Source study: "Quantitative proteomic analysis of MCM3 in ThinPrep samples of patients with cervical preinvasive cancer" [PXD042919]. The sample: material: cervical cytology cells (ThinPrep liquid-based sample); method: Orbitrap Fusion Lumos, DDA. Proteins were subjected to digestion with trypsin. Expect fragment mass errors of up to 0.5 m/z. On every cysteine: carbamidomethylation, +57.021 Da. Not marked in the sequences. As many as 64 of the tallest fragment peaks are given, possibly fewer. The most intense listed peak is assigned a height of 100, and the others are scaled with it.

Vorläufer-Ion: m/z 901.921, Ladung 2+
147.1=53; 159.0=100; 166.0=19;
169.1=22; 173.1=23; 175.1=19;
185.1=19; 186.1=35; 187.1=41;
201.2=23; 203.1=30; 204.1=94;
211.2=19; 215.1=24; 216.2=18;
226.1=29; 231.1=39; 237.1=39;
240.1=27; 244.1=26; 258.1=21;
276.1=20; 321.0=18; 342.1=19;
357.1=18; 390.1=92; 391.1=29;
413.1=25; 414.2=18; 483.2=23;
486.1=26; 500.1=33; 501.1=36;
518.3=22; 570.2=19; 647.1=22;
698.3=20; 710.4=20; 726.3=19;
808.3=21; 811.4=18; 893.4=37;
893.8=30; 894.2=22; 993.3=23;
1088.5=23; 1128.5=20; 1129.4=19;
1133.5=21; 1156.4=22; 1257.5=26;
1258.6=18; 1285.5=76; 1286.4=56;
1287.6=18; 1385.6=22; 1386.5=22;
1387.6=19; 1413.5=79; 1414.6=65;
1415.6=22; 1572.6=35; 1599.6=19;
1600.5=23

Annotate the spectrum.
y1 +K 147.1, y2 +G 204.1, y3 +W 390.1, y4 +Q 518.3, y5 +E 647.1, y12 1572.6, b2 +TE 231.1, b8 993.3, b9 +Y 1156.4, b10 +E 1285.5, b11 +Q 1413.5, b12 +W 1599.6, y2-H2O 186.1, y2-NH3 187.1, y4-H2O 500.1, b3-H2O 342.1, b6-H2O 698.3, a2 203.1, a9 1128.5, a10 1257.5, a11 1385.6, imm W 159.0, y3 isotope 391.1, b10 isotope 1286.4, b11 isotope 1414.6

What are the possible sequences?
- TEESLRNYYEQWGK 99%

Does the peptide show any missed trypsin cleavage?
Cleavage did not occur after R6; the total is 1.

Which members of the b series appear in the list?
b2, b8, b9, b10, b11 and b12.